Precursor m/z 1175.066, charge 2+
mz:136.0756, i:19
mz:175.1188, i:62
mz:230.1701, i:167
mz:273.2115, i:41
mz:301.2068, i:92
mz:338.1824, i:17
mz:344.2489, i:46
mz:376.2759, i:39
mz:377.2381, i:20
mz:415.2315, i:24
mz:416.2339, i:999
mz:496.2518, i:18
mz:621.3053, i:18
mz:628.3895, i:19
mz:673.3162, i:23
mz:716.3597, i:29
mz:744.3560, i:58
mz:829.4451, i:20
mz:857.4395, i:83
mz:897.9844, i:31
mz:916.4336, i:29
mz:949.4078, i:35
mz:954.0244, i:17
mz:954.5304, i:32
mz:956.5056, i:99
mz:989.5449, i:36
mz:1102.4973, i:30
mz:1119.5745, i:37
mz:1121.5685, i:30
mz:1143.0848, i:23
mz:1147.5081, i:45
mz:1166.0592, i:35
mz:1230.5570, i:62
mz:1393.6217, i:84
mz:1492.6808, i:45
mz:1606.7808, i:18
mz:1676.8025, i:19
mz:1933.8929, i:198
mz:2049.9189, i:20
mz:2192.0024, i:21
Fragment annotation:
  136.0756 imm(Y)
  175.1188 y1+
  230.1701 tag ion
  273.2115 a1+
  301.2068 b1+
  338.1824 y2+
  416.2339 b2+
  496.2518 y4+
  673.3162 b4+
  716.3597 a5+
  744.3560 b5+
  829.4451 a6+
  857.4395 b6+
  916.4336 y7+
  956.5056 b7+
  1102.4973 y9+
  1119.5745 b8+
  1166.0592 precursor-H2O++
  1230.5570 y11+
  1393.6217 y12+
  1492.6808 y13+
  1676.8025 y15+
  1933.8929 y17+
Best hit: (+229.16)-ADPC(+57.02)ALVYGAGELFC(+57.02)SAYR (firm)
Elemental formula: C101[13C]4H158N25[15N]O31S2
Share of listed intensity explained: 83%
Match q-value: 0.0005
Order not fixed by the main ion series: P3-C4, G9-A10, G11-E12, L13-C15, S16-A17

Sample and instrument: The sample was obtained from Oceanidesulfovibrio marinus. The sample: run type: fraction series; strain: CS1; material: cells. For digestion, trypsin was used. Mass spectrometer Q Exactive Plus, fragmentation HCD.